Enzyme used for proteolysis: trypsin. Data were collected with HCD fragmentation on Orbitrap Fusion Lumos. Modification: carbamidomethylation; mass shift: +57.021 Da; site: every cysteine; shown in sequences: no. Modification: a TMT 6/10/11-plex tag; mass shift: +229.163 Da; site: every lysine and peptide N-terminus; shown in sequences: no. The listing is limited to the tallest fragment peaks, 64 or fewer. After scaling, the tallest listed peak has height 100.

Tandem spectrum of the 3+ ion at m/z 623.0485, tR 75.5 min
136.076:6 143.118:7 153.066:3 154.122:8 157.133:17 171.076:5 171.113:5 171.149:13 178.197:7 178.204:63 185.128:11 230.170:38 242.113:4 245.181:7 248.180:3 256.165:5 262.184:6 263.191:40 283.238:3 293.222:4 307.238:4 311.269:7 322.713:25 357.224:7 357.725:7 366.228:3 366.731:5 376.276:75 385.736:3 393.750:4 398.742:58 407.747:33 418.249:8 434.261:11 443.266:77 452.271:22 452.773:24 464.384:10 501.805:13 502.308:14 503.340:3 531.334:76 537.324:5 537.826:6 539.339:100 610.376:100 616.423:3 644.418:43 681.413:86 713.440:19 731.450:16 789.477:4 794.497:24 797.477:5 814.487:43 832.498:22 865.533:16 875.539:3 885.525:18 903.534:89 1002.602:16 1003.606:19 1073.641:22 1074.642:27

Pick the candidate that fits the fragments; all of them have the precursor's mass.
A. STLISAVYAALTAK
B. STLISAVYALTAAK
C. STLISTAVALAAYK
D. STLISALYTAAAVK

Best fit: C
b and y ions matched: 5 for A, 5 for B, 14 for C and 5 for D.

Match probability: 0.99
Fragment ions: 136.076 Imm-Y | 143.118 internal AV-CO | 157.133 internal AL-CO | 171.113 internal AV | 185.128 internal AL | 230.170 intact tag | 256.165 internal ALA | 376.276 y1 | 418.249 b2 | 503.340 a3 | 531.334 b3 | 539.339 y2 | 610.376 y3 | 616.423 a4 | 644.418 b4 | 681.413 y4 | 713.440 b5-H2O | 731.450 b5 | 794.497 y5 | 814.487 b6-H2O | 832.498 b6 | 865.533 y6 | 875.539 a7 | 885.525 b7-H2O | 903.534 b7 | 1002.602 b8 | 1003.606 b8 isotope | 1073.641 b9 | 1074.642 b9 isotope